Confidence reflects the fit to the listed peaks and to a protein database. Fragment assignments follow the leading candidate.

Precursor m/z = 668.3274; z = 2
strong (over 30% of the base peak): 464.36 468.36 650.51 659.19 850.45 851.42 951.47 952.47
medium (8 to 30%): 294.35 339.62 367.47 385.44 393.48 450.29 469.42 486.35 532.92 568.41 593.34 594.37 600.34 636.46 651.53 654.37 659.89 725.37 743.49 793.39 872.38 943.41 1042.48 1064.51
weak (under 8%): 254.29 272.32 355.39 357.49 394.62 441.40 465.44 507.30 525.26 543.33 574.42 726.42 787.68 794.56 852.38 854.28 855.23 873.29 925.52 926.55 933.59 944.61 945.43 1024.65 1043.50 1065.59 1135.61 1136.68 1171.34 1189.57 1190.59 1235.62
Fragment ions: 254.29 (b3-H2O) | 272.32 (b3) | 294.35 (y2) | 385.44 (b4) | 393.48 (y3) | 394.62 (y3 13C) | 464.36 (y4) | 465.44 (y4 13C) | 468.36 (b5-H2O) | 469.42 (b5-H2O 13C) | 486.35 (b5) | 525.26 (b6-H2O) | 532.92 (y10^2) | 543.33 (b6) | 568.41 (y11^2) | 593.34 (y5) | 594.37 (y5 13C) | 654.37 (b7-H2O) | 659.19 (prec-H2O^2) | 725.37 (b8-H2O) | 743.49 (b8) | 793.39 (y7) | 794.56 (y7 13C) | 850.45 (y8) | 851.42 (y8 13C) | 854.28 (b9-H2O) | 872.38 (b9) | 873.29 (b9 13C) | 925.52 (b10-H2O) | 926.55 (b10-H2O 13C) | 933.59 (y9-H2O) | 943.41 (b10) | 951.47 (y9) | 952.47 (y9 13C) | 1024.65 (b11-H2O) | 1042.48 (b11) | 1043.50 (b11 13C) | 1064.51 (y10) | 1065.59 (y10 13C) | 1135.61 (y11) | 1136.68 (y11 13C)
Possible identities:
1. EAALTGEAEAVM[+15.9949]K (almost certain, 99%)
Monoisotopic mass: 1334.6388 Da
Bonds covered: 9 of 12
Protein's organism: Synechocystis sp.

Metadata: The sample under study is from Synechocystis sp. PCC 6803. Enzymatic digestion was performed using trypsin. What were the spectra measured on? LTQ Orbitrap Velos. Expect fragment mass errors of up to 0.5 m/z.